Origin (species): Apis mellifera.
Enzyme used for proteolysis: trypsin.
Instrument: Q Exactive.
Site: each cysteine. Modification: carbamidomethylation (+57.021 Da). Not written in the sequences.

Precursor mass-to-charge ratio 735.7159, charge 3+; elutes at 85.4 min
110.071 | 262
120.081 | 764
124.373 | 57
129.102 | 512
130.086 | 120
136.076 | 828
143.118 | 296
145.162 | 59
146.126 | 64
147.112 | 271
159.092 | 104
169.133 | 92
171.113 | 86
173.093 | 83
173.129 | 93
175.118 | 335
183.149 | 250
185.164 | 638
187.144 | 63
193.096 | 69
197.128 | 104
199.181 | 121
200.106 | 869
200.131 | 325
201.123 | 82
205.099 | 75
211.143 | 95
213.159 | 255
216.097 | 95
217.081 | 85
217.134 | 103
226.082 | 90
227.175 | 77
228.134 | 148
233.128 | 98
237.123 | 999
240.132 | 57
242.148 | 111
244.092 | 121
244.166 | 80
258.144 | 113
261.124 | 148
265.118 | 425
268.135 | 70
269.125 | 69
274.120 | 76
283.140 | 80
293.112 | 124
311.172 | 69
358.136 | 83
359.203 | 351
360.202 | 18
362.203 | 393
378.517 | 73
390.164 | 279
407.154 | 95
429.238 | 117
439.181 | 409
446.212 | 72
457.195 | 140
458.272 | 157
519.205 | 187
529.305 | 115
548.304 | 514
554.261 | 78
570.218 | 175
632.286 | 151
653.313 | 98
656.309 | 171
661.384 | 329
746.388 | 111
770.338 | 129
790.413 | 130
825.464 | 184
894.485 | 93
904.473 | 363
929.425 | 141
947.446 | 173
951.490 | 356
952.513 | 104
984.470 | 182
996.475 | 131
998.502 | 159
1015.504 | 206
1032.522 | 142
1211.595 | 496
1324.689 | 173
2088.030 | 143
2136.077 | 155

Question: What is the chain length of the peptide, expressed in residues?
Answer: 19 residues long.

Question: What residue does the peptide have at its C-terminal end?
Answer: Lysine, K.

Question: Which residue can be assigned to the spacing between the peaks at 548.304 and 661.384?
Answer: The spacing of 113.080 matches leucine or isoleucine (L/I), whose residue mass is 113.084.

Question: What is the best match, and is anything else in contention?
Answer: IVDTPYEEILQNELSVSQK
ID confidence: 99%

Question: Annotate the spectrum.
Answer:
129.102 y1-H2O
130.086 y1-NH3
136.076 immonium Y
147.112 y1
173.093 y3-NH3 2+
185.164 a2
213.159 b2
258.144 y2-NH3
362.203 y3
390.164 int PYE
429.238 b4
519.205 int PYEE
548.304 y5
661.384 y6
904.473 y8
929.425 b8-H2O
947.446 b8
1015.504 y9-NH3
1032.522 y9

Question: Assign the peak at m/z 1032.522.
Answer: Ion y9 is the peak at m/z 1032.522: the last 9 residues (QNELSVSQK), charge 1+.

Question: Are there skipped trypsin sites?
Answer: None present.

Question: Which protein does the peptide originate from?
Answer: NADH dehydrogenase [ubiquinone] 1 beta subcomplex subunit 8, mitochondrial (551660, A0A7M7RA52), residues 31 to 49.